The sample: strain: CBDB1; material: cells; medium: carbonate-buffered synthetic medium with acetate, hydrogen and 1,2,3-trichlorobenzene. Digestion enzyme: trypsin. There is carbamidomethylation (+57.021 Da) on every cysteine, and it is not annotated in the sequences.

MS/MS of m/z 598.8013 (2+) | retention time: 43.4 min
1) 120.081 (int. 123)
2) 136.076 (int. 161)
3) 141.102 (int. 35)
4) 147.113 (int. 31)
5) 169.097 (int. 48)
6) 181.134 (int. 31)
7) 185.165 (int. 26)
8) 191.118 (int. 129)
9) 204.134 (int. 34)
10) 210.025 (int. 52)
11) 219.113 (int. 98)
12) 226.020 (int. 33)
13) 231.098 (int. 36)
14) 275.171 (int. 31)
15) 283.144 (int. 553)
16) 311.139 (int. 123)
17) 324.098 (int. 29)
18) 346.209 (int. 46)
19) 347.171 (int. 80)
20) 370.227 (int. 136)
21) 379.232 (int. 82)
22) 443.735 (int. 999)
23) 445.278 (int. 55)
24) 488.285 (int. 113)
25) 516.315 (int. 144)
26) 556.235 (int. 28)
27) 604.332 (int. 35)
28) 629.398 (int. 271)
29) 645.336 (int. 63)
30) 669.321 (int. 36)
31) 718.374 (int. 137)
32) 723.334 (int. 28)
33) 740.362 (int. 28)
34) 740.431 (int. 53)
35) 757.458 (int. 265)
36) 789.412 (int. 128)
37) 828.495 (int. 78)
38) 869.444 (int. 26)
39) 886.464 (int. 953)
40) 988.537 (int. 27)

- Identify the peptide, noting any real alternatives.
  1. YFPANSGELAK	0.99

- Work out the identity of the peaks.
  Imm-F at 120.081; Imm-Y at 136.076; internal PA-CO at 141.102; y1 at 147.113; internal PA at 169.097; a2 at 283.144; b2 at 311.139; y9++ at 443.735; internal PANSGE at 556.235; y6 at 604.332; y7 at 718.374; y8 at 789.412; y9-NH3 at 869.444; y9 at 886.464

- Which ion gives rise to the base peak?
  The signal at m/z 443.735 corresponds to y9++, namely the last 9 residues (PANSGELAK), charge 2+.

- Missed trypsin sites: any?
  The peptide contains none.

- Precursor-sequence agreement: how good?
  Calc. m/z 598.8009, error +0.6 ppm.